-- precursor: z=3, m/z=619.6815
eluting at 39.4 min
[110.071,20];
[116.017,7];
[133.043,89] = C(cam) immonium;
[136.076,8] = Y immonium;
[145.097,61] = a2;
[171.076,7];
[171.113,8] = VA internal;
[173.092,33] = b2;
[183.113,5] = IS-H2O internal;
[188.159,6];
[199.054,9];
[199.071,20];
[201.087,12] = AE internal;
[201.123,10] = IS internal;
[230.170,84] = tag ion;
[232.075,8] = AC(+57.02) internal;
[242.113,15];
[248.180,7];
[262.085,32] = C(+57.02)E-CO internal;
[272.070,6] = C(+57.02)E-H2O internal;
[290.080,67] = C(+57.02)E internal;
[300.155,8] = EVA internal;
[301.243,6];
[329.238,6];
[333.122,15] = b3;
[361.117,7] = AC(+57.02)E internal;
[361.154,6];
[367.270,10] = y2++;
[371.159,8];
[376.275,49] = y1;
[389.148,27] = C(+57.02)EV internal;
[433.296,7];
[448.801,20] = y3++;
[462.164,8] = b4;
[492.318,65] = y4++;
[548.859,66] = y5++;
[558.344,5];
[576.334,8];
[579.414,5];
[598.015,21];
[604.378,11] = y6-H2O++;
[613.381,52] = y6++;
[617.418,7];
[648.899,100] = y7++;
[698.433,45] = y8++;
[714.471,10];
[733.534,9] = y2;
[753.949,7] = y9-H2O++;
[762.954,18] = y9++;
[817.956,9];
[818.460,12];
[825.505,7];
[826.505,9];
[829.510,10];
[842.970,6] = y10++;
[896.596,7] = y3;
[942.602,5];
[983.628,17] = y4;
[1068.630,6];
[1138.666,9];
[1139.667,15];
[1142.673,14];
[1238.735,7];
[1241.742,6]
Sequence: TAC(+57.02)EVAEISYK(+229.16)K(+229.16)
Confidence in the match: 90%
Alternative assignments: -
Theoretical neutral mass: 1856.0119 Da
Bonds covered: 10 of 11
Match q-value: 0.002
Order not fixed by the main ion series: T1-A2

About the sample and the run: The peptides come from proteins digested with trypsin.